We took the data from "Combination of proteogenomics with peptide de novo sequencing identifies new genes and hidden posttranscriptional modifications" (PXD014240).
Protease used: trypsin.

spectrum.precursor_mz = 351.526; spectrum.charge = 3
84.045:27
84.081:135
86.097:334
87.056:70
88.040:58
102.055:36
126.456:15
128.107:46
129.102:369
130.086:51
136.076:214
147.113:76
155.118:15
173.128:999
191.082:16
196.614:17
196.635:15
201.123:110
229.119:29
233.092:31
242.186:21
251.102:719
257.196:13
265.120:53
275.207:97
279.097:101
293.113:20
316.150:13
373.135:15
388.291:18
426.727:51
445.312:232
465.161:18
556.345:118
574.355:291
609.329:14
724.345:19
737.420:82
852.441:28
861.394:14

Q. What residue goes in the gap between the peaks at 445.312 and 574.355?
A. The spacing of 129.043 matches glutamate (E), whose residue mass is 129.043.

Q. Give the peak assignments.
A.
84.045 imm. E-H2O
84.081 imm. K-NH3
86.097 imm. L/I
88.040 imm. D
102.055 imm. E
129.102 y1-H2O
130.086 y1-NH3
136.076 imm. Y
147.113 y1
173.128 a2
201.123 b2
229.119 LD internal
242.186 LK internal
251.102 DY-CO internal
257.196 y2-H2O
265.120 YE-CO internal
275.207 y2
279.097 DY internal
293.113 YE internal
316.150 b3
388.291 y3
426.727 y7++
445.312 y4
465.161 DYEG internal
556.345 y5-H2O
574.355 y5
737.420 y6
852.441 y7

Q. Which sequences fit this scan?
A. SLDYEGLKK
Estimated probability: 0.99

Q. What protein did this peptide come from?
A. Catalase-peroxidase (katG, A0A8S8ZXI8), residues 53 to 61.

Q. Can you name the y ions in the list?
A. y1, y2, y3, y4, y5, y6 and y7.

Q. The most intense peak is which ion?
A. The ion a2 gives the peak at m/z 173.128; it corresponds to the first 2 residues (SL), charge 1+, minus CO.